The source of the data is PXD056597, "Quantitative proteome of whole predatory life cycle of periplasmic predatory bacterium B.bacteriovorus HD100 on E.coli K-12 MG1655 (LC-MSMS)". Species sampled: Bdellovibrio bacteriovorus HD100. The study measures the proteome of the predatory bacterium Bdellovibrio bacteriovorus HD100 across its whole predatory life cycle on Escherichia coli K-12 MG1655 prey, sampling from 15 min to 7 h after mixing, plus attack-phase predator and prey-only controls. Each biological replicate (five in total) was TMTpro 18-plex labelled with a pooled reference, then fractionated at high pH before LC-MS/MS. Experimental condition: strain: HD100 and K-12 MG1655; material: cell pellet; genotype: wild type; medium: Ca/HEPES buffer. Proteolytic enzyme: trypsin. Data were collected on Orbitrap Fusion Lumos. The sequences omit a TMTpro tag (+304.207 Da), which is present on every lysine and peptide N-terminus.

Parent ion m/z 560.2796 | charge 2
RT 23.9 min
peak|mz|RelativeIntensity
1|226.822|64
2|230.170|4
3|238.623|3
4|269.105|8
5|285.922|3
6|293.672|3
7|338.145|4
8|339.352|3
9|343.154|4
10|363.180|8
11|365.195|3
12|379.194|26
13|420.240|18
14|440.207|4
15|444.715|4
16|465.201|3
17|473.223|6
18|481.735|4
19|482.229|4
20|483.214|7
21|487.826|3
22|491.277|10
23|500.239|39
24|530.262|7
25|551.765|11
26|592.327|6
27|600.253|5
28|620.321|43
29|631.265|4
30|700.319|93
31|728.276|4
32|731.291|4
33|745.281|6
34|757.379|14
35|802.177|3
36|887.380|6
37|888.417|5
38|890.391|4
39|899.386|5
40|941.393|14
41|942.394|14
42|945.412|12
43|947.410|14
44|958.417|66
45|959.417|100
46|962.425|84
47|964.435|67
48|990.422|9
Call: DAEHMGR
How sure: 99%
Modified residues: only the fixed ones
Molecular formula: C39[13C]7H75N13[15N]2O15S
Calculated monoisotopic mass: 1118.5463 Da
Error: -1.5 ppm
Matched intensity: 36%
Bonds covered: 6 of 6
Protein match: Protein translocase subunit SecA (secA, Q6MR29)
Location: 139-145
Taxon: Bdellovibrio bacteriovorus
Neutral mass: 1118.545 Da
Assignments:
internal AEH 338.145
y3 363.180
b4 2+ 379.194
b1 420.240
b5 2+ 444.715
b6 2+ 473.223
y4-H2O 482.229
y4-NH3 483.214
b2 491.277
y4 500.239
precursor-NH3 2+ 551.765
a3 592.327
b3 620.321
y6 700.319
b4 757.379
b5 888.417